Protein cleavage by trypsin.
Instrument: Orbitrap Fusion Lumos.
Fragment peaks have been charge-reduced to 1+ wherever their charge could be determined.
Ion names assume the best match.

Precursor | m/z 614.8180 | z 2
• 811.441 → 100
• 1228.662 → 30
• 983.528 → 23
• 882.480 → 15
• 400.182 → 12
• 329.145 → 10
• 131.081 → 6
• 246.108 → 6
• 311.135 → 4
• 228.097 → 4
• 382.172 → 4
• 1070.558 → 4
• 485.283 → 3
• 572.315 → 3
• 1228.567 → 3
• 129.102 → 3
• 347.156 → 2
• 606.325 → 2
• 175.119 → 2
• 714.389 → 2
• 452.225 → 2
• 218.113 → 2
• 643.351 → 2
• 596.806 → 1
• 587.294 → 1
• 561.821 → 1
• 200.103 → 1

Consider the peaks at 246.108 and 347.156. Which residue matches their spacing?
Spacing 101.048 -> threonine (T), residue mass 101.048.

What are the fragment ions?
175.119 = y1 +R, 485.283 = y4 +PNV, 572.315 = y5 +S, 643.351 = y6 +A, 714.389 = y7 +A, 811.441 = y8 +P, 882.480 = y9 +A, 983.528 = y10 +T, 1070.558 = y11 +S, 246.108 = b2 +(cam)-TS, 347.156 = b3 +T, 228.097 = b2-H2O, 329.145 = b3-H2O, 400.182 = b4-H2O, 131.081 = a1, 218.113 = a2

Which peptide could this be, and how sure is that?
1) (cam)-TSTAPAASPNVR (good)

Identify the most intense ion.
m/z 811.441 is due to y8, that is, the last 8 residues (PAASPNVR), charge 1+.

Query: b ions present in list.
b2 and b3.